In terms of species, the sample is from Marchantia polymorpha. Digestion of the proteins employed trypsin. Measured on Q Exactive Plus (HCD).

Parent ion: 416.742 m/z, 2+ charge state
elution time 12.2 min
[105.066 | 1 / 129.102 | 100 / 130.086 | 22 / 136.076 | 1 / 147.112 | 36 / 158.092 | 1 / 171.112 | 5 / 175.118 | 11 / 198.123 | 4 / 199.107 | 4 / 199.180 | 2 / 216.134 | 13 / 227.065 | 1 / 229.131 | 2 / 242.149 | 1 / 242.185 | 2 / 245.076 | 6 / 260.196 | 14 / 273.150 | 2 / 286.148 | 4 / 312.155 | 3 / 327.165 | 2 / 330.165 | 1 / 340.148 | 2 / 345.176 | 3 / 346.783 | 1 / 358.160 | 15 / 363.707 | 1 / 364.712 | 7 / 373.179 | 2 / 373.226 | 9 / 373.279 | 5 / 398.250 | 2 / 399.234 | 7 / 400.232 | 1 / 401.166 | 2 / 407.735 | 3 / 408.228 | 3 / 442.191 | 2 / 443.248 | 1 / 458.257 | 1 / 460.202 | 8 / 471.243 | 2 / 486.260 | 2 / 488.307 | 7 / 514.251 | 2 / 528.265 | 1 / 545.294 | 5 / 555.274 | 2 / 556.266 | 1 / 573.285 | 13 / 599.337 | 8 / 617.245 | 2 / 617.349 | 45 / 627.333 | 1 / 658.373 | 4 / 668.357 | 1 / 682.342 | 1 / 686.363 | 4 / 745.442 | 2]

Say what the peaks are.
129.102 y1-H2O, 130.086 y1-NH3, 147.112 y1, 198.123 b2-H2O, 199.107 b2-NH3, 216.134 b2, 227.065 internal-ED-H2O, 242.185 y2-H2O, 245.076 internal-ED, 260.196 y2, 327.165 b3-H2O, 340.148 internal-EDI-H2O, 345.176 b3, 358.160 internal-EDI, 364.712 y6-NH3 2+, 373.226 y6 2+, 373.279 y3, 407.735 prec-H2O 2+, 408.228 prec-NH3 2+, 442.191 b4-H2O, 460.202 b4, 471.243 internal-EDII, 488.307 y4, 545.294 a5, 555.274 b5-H2O, 573.285 b5, 599.337 y5-H2O, 617.349 y5, 658.373 a6, 668.357 b6-H2O, 686.363 b6, 745.442 y6

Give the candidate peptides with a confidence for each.
SKEDIIK
Confidence in the match: 0.99

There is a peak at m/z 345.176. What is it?
The ion b3 accounts for m/z 345.176: the first 3 residues (SKE), charge 1+.